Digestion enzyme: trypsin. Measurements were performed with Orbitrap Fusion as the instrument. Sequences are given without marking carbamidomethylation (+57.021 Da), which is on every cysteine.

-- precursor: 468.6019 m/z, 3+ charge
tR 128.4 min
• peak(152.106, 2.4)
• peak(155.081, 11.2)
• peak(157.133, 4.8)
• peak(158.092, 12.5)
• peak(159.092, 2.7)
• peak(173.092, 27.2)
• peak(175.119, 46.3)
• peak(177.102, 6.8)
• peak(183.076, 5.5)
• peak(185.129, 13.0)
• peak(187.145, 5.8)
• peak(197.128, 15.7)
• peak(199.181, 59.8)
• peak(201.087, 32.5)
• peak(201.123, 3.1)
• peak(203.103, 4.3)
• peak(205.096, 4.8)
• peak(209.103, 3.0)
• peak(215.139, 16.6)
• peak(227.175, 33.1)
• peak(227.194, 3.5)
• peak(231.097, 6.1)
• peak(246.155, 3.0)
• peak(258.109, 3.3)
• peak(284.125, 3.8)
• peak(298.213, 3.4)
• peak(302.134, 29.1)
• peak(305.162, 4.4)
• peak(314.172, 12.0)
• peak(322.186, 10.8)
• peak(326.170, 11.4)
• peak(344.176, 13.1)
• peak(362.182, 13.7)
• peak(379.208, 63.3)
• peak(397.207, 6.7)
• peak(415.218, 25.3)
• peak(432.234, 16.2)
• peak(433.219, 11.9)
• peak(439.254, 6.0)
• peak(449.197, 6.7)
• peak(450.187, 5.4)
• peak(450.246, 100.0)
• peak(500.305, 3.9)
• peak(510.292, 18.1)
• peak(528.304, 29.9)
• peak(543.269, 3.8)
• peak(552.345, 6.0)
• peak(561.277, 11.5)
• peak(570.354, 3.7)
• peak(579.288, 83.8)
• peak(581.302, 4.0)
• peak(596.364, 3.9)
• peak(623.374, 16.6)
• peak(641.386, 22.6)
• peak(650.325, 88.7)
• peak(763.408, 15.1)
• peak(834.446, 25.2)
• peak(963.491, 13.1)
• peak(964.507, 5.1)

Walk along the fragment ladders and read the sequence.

Precursor neutral mass is 1402.784 Da (m/z 468.6019, charge state 3+).

Here is the y series, read from the C-terminus and starting from water plus a proton (19.018):
y1 175.119: +156.101 = R
y2 322.186: +147.067 = F
y3 379.208: +57.022 = G
y4 450.246: +71.038 = A
y5 579.288: +129.042 = E
y6 650.325: +71.037 = A
y7 763.408: +113.083 = L/I
y8 834.446: +71.038 = A
y9 963.491: +129.045 = E
Remaining mass between the last y ion and MH+: 440.30 = a gap, left open

b series, N-terminal end first, starting from the mass of a proton (1.007):
b2 227.175: +226.168 = a gap consistent with L/I + L/I
b 570.354: +343.179 = a gap, left open
b 641.386: +71.032 = A

Across the two ladders, b 227.175 to the complement of y 963.491: 214.13 = a mass that would fit L/I + T

Partial sequence: <226.168><214.13>EALAEAGFR. L = Leu or Ile.

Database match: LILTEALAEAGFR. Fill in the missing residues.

- LI: calculated 226.168, observed 226.168
- LT: calculated 214.132, observed 214.13
The whole peptide comes to 1402.782 Da, against 1402.784 measured.

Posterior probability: 99%
Fragment matches: 450.246 y4, 650.325 y6, 579.288 y5, 379.208 y3, 199.181 a2, 175.119 y1, 227.175 b2, 201.087 internal EA, 302.134 internal TEA, 173.092 internal EA-CO, 415.218 internal LTEA, 834.446 y8, 641.386 b6, 215.139 internal LT, 623.374 b6-H2O, 432.234 y4-H2O, 197.128 internal LT-H2O, 763.408 y7, 362.182 y3-NH3, 963.491 y9, 185.129 internal AL, 158.092 y1-NH3, 314.172 internal EAL, 433.219 y4-NH3, 561.277 y5-H2O, 322.186 y2, 177.102 internal GF-CO, 231.097 internal TE, 187.145 internal LT-CO, 183.076 internal EA-H2O, 205.096 internal GF, 157.133 internal AL-CO, 305.162 y2-NH3, 203.103 internal TE-CO, 284.125 internal TEA-H2O, 570.354 b5, 258.109 internal EAG